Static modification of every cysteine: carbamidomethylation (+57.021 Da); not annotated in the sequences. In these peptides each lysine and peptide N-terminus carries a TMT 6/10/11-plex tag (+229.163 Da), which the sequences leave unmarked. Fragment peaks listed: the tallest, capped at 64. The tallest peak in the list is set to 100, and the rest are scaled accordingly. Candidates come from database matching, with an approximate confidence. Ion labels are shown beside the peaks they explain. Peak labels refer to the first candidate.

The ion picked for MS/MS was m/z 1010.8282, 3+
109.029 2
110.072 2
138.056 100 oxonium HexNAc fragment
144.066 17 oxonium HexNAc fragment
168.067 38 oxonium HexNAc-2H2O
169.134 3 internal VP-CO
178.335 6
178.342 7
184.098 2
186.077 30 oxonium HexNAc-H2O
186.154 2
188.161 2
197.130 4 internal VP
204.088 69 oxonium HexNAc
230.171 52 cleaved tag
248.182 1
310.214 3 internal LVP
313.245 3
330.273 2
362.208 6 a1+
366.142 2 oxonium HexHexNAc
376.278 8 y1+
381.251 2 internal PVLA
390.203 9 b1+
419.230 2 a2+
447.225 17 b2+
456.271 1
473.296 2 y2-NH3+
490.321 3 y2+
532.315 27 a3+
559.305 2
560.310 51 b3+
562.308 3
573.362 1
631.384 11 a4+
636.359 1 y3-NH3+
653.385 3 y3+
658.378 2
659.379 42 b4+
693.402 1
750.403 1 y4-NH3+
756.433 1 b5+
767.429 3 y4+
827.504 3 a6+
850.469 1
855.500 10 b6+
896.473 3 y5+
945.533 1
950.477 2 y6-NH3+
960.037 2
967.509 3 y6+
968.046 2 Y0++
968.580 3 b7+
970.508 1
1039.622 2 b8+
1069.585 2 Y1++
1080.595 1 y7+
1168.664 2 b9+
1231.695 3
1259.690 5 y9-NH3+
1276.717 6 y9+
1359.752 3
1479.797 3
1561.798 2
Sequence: CGLVPVLAENYN(+1095.40)K (90%)
PTMs: an N-glycan of composition HexNAc3Hex3 on N12 | Chemical formula: C123[13C]8H214N22[15N]2O54S | Theoretical neutral mass: 3029.4667 Da | Matched intensity: 91% | Cleavages seen: 12 of 12 | Protein match: Serotransferrin (TF, P02787) | Residues: 421-433

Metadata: Organisms in this study: Homo sapiens and Rattus norvegicus. Digestion was done with trypsin. Spectra were recorded on Orbitrap Fusion Lumos using HCD fragmentation.